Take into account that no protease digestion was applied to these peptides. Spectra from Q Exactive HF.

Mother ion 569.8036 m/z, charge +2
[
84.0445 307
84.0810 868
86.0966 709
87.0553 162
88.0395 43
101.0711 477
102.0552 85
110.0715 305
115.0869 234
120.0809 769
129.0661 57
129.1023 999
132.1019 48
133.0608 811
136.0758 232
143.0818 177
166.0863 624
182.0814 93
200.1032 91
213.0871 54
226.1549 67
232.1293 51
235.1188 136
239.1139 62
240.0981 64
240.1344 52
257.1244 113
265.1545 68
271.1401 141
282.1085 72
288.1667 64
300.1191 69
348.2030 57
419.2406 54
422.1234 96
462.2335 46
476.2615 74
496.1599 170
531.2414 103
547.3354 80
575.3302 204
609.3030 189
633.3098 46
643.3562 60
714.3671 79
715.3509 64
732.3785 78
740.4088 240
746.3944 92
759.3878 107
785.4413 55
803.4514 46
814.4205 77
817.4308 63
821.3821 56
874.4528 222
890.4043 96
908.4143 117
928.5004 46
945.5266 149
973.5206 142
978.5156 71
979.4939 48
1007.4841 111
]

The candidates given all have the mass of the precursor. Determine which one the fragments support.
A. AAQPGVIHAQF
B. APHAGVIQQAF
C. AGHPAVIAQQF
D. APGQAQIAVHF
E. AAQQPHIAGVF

Candidate E, AAQQPHIAGVF. Ion types: b and y; matched: 4 for A, 2 for B, 3 for C, 3 for D and 11 for E.

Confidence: 0.99
Peak annotations: 84.0445 -> imm Q-NH3, 86.0966 -> imm L/I, 101.0711 -> imm Q, 110.0715 -> imm H, 115.0869 -> a2, 120.0809 -> imm F, 143.0818 -> b2, 166.0863 -> y1, 265.1545 -> y2, 271.1401 -> b3, 348.2030 -> int. PHI, 419.2406 -> int. PHIA, 476.2615 -> int. QPHI, 575.3302 -> int. PHIAGV, 633.3098 -> b6, 643.3562 -> y6, 740.4088 -> y7, 746.3944 -> b7, 817.4308 -> b8, 874.4528 -> b9, 945.5266 -> a10, 973.5206 -> b10, 979.4939 -> y9-NH3